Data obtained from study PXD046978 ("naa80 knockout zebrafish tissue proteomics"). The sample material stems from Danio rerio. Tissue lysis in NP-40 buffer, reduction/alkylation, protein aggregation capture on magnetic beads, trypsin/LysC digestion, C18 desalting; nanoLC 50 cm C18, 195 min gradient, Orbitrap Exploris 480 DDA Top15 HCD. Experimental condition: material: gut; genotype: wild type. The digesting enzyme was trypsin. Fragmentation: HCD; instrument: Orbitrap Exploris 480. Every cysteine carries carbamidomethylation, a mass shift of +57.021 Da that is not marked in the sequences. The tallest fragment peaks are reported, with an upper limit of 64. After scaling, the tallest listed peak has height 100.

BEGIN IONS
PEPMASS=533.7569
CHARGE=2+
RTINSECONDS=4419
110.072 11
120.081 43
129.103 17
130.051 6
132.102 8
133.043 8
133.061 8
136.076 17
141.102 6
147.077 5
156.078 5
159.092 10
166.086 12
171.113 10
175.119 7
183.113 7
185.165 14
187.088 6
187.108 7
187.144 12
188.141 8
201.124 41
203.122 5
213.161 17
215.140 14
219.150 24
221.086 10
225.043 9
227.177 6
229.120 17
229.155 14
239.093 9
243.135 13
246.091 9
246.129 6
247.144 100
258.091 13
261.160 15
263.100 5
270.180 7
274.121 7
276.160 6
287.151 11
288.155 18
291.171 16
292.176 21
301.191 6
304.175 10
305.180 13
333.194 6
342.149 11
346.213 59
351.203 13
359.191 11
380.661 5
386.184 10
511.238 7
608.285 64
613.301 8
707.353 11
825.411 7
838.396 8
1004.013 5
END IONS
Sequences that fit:
  EVMVPCFGK (99%)
Modifications: only the fixed ones; Molecular formula: C47H75N11O13S2; Calculated mass: 1065.4987 Da; Precursor mass error: +0.5 ppm; Intensity explained: 28%; Backbone bonds with an ion: 5 of 8; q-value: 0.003; Organism: Danio rerio; Termini: one end was not made by the enzyme; Order not shown by the fragments: E1-V2, F7-K9
Peaks accounted for: y(3) 351.203 | y(4) 511.238 | y(5) 608.285 | y(6) 707.353 | y(7) 838.396 | b(2) 229.120 | y(1)-H2O 129.103 | y(2)-NH3 187.108 | y(3)-H2O 333.194 | b(3)-H2O 342.149 | a(2) 201.124 | immonium F 120.081 | immonium C(cam) 133.043